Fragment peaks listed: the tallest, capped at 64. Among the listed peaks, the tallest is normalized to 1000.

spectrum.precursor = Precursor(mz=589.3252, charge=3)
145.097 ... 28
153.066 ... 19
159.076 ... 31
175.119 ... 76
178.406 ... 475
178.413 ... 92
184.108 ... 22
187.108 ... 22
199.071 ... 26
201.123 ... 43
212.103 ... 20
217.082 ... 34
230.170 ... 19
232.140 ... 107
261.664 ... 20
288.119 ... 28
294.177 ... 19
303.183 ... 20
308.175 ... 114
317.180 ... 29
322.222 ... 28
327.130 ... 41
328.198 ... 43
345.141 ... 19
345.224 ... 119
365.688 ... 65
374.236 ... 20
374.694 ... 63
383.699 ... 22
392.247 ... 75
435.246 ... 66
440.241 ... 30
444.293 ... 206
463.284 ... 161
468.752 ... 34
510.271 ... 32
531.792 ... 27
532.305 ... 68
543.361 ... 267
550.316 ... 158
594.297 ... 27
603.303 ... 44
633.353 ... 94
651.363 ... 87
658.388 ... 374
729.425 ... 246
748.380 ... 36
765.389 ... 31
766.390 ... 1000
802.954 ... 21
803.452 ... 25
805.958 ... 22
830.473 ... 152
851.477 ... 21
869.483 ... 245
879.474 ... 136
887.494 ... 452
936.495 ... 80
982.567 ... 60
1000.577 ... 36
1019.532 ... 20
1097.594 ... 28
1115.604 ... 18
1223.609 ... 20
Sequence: (+304.21)-SASTDLGTADVVLGR
Reliability: 99%
Modified residues: a TMTpro tag on the N-terminus
Molecular formula: C68[13C]7H129N19[15N]2O27
Monoisotopic mass: 1764.9542 Da
Mass error: -0.3 ppm
Backbone bonds with an ion: 14 of 14
Protein: R3H domain-containing protein 2 (R3HDM2, Q9Y2K5)
Position in protein: 853-867
Protein's organism: Homo sapiens
Measured neutral mass: 1764.954 Da
Matched peaks:
| m/z | ion |
|---|---|
| 766.390 | b5 |
| 887.494 | y9 |
| 658.388 | y6 |
| 543.361 | y5 |
| 729.425 | y7 |
| 869.483 | y9-18 |
| 444.293 | y4 |
| 463.284 | b2 |
| 550.316 | b3 |
| 830.473 | y8 |
| 879.474 | b6 |
| 345.224 | y3 |
| 232.140 | y2 |
| 633.353 | b4-18 |
| 651.363 | b4 |
| 936.495 | b7 |
| 175.119 | y1 |
| 392.247 | b1 |
| 532.305 | b3-18 |
| 435.246 | y9-18^2+ |
| 982.567 | y10-18 |
| 328.198 | y3-17 |
| 748.380 | b5-18 |
| 1000.577 | y10 |
| 217.082 | internal TD |
| 159.076 | internal AS |
| 1097.594 | y11-18 |
| 288.119 | internal TAD |
| 199.071 | internal TD-18 |
| 851.477 | a6 |
| 1223.609 | b10 |
| 1019.532 | b8-18 |
| 345.141 | internal GTAD |
| 1115.604 | y11 |

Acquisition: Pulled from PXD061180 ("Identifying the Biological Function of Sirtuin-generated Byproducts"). Sample from Homo sapiens. Sample conditions: strain: HCT116; material: cell lysate; extract: soluble fraction after 48-58 °C heat gradient; multiplexed treatments: water control, O-acetyl-ADP-ribose, ADP-ribose, nicotinamide, NAD, AMP (1 mM each). The digestion used trypsin. Peptides were fragmented with HCD and the spectra were recorded on Orbitrap Fusion Lumos.